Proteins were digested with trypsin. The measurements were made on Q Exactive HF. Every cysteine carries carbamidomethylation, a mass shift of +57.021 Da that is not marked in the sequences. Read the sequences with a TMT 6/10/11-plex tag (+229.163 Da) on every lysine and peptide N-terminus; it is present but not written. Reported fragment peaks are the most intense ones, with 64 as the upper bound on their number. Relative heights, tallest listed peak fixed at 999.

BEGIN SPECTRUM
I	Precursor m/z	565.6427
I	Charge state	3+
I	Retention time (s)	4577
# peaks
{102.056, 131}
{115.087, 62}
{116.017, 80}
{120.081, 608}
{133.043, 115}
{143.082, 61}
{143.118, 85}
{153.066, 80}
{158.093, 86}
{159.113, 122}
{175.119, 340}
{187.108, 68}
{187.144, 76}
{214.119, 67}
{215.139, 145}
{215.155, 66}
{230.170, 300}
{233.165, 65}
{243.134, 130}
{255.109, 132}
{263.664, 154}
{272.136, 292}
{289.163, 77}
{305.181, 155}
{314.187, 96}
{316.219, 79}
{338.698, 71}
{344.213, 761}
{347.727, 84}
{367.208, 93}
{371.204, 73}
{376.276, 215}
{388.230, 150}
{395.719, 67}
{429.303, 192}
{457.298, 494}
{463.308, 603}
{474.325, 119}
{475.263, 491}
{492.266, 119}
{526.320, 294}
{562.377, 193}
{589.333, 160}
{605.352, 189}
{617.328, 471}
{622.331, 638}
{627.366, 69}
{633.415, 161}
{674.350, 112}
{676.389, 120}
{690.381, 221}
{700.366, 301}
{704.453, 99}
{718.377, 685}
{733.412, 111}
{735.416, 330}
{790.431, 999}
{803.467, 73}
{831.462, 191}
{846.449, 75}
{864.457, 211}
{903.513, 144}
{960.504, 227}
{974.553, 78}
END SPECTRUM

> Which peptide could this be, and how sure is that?
NLCTLELFSVNR, very high, 99%

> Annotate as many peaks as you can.
102.056: Imm-E
120.081: Imm-F
133.043: Imm-C(cam)
158.093: y1-NH3
159.113: int SV-CO
175.119: y1
187.108: int SV
187.144: int TL-CO
214.119: int VN
215.139: int TL
230.170: intact tag
243.134: int LE
272.136: y2-NH3
289.163: y2
316.219: a1
344.213: b1
371.204: y3-NH3
388.230: y3
429.303: a2
457.298: b2
475.263: y4
589.333: a3
617.328: b3
622.331: y5
690.381: a4
700.366: b4-H2O
718.377: b4
735.416: y6
803.467: a5
831.462: b5
846.449: y7-H2O
864.457: y7
960.504: b6

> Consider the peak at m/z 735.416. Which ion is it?
Identity of m/z 735.416: y6 - the last 6 residues (LFSVNR), charge 1+.

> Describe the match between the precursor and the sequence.
The expected m/z is 565.6414, making the error +2.3 ppm.

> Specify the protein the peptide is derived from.
Titin (Ttn, A2ASS6), residues 21138 to 21149.